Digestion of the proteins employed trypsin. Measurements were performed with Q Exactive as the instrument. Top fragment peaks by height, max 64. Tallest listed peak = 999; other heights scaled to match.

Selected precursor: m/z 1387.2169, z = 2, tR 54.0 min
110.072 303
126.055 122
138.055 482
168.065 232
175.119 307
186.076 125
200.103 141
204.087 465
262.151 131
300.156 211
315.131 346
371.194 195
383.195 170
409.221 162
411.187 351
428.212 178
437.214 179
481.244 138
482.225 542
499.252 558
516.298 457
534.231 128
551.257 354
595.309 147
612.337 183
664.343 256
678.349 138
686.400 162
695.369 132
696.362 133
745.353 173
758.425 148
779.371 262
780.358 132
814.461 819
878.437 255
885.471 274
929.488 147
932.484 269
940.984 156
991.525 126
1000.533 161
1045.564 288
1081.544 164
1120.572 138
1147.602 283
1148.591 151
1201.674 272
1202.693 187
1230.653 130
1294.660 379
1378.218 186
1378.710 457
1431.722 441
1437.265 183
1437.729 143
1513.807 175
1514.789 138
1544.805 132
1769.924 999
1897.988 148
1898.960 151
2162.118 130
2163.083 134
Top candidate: QADLAITYQPQLHFFADQGLPLMR, firm, 99%
Mods: none; Calculated monoisotopic mass: 2772.4058 Da; Mass error: +4.9 ppm; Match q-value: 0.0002
Peak labels:
175.119 y1 +R
516.298 y4 +PLM
686.400 y6 +GL
814.461 y7 +Q
929.488 y8 +D
1000.533 y9 +A
1147.602 y10 +F
1294.660 y11 +F
1431.722 y12 +H
1544.805 y13 +L
1769.924 y15 +PQ
885.471 y15++
1897.988 y16 +Q
2162.118 y18 +TY
1081.544 y18++
200.103 b2 +QA
315.131 b3 +D
428.212 b4 +L
499.252 b5 +A
612.337 b6 +I
940.984 y16-NH3++
411.187 b4-NH3
481.244 b5-H2O
482.225 b5-NH3
595.309 b6-NH3
695.369 b7-H2O
696.362 b7-NH3
878.437 b15-H2O++
1120.572 b20-H2O++
1378.218 p-H2O++
1378.710 p-NH3++
300.156 internal ADL
371.194 internal ADLA
110.072 imm H